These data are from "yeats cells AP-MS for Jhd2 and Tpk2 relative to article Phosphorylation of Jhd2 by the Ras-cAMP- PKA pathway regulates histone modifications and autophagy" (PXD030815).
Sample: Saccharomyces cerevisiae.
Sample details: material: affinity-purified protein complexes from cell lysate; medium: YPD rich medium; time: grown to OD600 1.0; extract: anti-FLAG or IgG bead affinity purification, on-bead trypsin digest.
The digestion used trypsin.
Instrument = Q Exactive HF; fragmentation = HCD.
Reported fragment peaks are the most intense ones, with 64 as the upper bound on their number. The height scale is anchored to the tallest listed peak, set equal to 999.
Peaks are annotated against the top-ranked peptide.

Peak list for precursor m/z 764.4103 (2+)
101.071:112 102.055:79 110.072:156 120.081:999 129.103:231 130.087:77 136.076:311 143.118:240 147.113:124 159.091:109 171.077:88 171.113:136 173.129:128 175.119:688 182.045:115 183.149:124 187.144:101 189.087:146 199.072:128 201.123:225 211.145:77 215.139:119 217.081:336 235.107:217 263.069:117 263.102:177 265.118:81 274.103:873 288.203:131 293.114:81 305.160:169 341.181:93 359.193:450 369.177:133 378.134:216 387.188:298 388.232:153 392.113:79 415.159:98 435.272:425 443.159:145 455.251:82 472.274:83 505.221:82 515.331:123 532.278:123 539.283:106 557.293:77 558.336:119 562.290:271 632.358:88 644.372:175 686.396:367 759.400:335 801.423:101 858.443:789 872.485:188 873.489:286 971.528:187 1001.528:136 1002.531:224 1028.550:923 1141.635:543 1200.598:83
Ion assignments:
mz,ion
101.071,Q immonium
102.055,E immonium
143.118,int. GI-28
171.113,int. GI
175.119,y1
189.087,a2
199.072,b2-18
217.081,b2
274.103,b3
359.193,a4
369.177,b4-18
387.188,b4
388.232,y4
539.283,b6-18
557.293,b6
558.336,y6
686.396,y7
801.423,y8
858.443,y9
971.528,y10
1028.550,y11
1141.635,y12
Ranked matches: {"SEGILGIGDQGIGGVR": "very strong"}
Molecular formula: C64H110N20O23
Calculated mass: 1526.8053 Da
Precursor mass error: +0.5 ppm
Specificity: one end was not made by the enzyme
Stretches of unproven order: S1-E2, G11-I12, G13-V15